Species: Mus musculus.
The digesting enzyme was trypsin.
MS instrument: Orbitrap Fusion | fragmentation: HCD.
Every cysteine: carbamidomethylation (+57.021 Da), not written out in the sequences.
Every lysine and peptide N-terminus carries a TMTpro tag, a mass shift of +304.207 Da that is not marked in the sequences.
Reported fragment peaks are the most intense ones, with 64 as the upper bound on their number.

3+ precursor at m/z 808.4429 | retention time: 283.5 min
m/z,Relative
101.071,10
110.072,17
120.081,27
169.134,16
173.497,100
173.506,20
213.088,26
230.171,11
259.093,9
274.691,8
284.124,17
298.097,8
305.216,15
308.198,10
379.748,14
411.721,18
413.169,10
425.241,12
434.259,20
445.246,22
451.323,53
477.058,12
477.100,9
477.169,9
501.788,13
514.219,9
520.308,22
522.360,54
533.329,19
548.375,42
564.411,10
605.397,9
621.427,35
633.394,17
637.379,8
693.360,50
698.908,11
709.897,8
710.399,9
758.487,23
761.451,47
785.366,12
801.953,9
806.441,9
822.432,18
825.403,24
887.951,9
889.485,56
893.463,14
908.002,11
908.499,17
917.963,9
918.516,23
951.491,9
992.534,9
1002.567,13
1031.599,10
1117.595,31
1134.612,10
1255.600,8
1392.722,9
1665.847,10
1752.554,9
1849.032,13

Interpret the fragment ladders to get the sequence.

The uncharged mass of the precursor at m/z 808.4429 (3+) is 2422.307 Da.

y ladder as read from the C-terminus, with water plus a proton (19.018) as the base:
y1 451.323: +432.305 = K(+304.21)
y2 522.360: +71.037 = A
y3 621.427: +99.067 = V
y4 758.487: +137.060 = H
y5 918.516: +160.029 = C(+57.02)
y6 1031.599: +113.083 = L/I
Delta mass, final y ion to intact peptide (MH+): 1391.72 = an unresolved gap

With a proton (1.007) as the starting point, the b ladder from the N-terminus reads:
b1 434.259: +433.252 = E with the terminal +304.21
b2 533.329: +99.070 = V
b3 693.360: +160.031 = C(+57.02)
b5 889.485: +196.125 = possibly P + V
b6 1002.567: +113.082 = L/I
b7 1117.595: +115.028 = D
b9 1392.722: +275.127 = possibly F + Q
b11 1665.847: +273.125 = possibly C(+57.02) + L/I, or S + W

That gives EVC<196.125>LD<275.127>LCHVAK; these steps do not settle the rest. Any L could be I.

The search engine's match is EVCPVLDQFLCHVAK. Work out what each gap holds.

Gap 196.125 -> PV (196.121)
Gap 275.127 -> QF (275.127)
Whole peptide: calculated 2422.300 Da, measured 2422.307.

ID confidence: very high
Explained peaks:
101.07	Q immonium
110.07	H immonium
120.08	F immonium
305.22	cleaved tag
379.75	y4++
425.24	int PVLD
434.26	b1
451.32	y1
522.36	y2
533.33	b2
621.43	y3
693.36	b3
758.49	y4
889.49	b5
918.52	y5
951.49	b13++
1002.57	b6
1031.60	y6
1117.60	b7
1392.72	b9
1665.85	b11